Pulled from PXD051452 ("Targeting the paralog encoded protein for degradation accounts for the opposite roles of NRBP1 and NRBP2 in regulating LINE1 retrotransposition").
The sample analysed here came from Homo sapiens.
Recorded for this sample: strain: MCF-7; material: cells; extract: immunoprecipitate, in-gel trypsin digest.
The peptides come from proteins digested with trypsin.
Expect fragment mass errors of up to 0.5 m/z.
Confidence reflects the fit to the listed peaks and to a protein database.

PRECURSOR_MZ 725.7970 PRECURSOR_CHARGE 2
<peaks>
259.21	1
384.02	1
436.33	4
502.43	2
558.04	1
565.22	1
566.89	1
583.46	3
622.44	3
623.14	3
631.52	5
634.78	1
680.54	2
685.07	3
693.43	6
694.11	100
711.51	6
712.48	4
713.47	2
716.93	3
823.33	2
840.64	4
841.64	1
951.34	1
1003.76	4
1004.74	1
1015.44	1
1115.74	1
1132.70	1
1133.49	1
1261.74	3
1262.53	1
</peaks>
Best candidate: (ac)-M(ox)EEYEKFC(cam)EK
P(correct): 99%
Elemental formula: C62H91N13O23S2
Protein: Centriolar coiled-coil protein of 110 kDa (CCP110, O43303)
Observed mass: 1449.579 Da
Peak labels: y3 436.33, y4 583.46, y5 711.51, y6 840.64, y7 1003.76, y7^2+ 502.43, y9 1261.74, y9^2+ 631.52, y5-18 693.43, y9-18^2+ 622.44, p-18^2+ 716.93, y6 M+1 841.64, y7 M+1 1004.74